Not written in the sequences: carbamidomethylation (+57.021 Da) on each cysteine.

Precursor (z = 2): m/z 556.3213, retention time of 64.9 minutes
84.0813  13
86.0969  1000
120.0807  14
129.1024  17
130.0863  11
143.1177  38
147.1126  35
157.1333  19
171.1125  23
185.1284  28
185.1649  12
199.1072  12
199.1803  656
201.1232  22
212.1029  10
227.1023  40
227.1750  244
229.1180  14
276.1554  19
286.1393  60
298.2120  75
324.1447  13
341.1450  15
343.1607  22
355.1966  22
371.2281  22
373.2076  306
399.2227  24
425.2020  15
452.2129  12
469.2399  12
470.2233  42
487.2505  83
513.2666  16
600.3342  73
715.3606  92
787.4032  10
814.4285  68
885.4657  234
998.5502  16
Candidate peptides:
  IIAVDINPEK, secure, 99%
Theoretical neutral mass: 1110.6285 Da | Precursor error: -0.4 ppm | Share of listed intensity explained: 97% | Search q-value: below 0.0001 | Measured neutral mass: 1110.628 Da
Matched peaks:
84.0813  13 "imm(K-NH3)"
86.0969  1000 "imm(L/I)"
120.0807  14 "?"
129.1024  17 "y1-H2O+"
130.0863  11 "y1-NH3+"
143.1177  38 "int. AV-CO"
147.1126  35 "y1+"
157.1333  19 "int. IA-CO"
171.1125  23 "int. AV"
185.1284  28 "int. IA"
185.1649  12 "?"
199.1072  12 "int. PE-CO"
199.1803  656 "a2+"
201.1232  22 "int. DI-CO"
212.1029  10 "int. NP"
227.1023  40 "int. PE"
227.1750  244 "b2+"
229.1180  14 "int. DI"
276.1554  19 "y2+"
286.1393  60 "int. AVD"
298.2120  75 "b3+"
324.1447  13 "?"
341.1450  15 "int. NPE"
343.1607  22 "int. DIN"
355.1966  22 "y3-H2O+"
371.2281  22 "?"
373.2076  306 "y3+"
399.2227  24 "int. IAVD"
425.2020  15 "?"
452.2129  12 "?"
469.2399  12 "y4-H2O+"
470.2233  42 "y4-NH3+"
487.2505  83 "y4+"
513.2666  16 "?"
600.3342  73 "y5+"
715.3606  92 "y6+"
787.4032  10 "?"
814.4285  68 "y7+"
885.4657  234 "y8+"
998.5502  16 "y9+"

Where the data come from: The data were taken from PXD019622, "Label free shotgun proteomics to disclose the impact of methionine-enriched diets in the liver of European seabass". The biological source of the sample is Dicentrarchus labrax. Sample details: material: liver; time: 85 days of feeding. The proteins had been digested by trypsin. MS instrument: Q Exactive.